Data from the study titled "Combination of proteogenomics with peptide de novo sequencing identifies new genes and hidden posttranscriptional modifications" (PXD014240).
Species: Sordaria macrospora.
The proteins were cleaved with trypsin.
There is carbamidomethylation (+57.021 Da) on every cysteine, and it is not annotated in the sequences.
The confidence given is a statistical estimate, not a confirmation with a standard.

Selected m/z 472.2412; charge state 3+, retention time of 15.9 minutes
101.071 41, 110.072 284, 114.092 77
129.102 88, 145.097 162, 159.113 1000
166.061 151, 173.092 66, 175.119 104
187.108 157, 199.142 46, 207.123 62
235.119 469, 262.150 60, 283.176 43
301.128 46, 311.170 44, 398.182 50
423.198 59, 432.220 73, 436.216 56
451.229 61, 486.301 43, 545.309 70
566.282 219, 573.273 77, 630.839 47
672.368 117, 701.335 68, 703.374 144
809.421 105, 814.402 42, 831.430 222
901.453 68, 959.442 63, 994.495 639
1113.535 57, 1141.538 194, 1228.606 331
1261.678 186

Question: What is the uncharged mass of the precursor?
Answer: Neutral mass = 3 × (m/z − 1.00728) = 1413.702 Da.

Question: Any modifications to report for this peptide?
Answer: No reportable modification.

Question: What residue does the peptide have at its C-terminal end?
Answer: The residue is arginine (R).

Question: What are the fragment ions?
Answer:
175.119: y1
432.220: y3
545.309: y4
703.374: y6
831.430: y7
994.495: y8
566.282: y9++
1228.606: y10
187.108: b2
814.402: y7-NH3
1113.535: y9-H2O
159.113: a2
207.123: internal-PH-CO
235.119: internal-PH
301.128: internal-HY
398.182: internal-PHY
101.071: Imm-Q
110.072: Imm-H

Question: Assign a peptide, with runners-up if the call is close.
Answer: SVPHYQGTLQER (99%)
Likely co-fragmented peptide: TAPGGVSTTNVTVQHSSSR [z=4] - b2 173.092, y2 262.150, y4 436.216, y5 573.273, y6 701.335, y8 901.453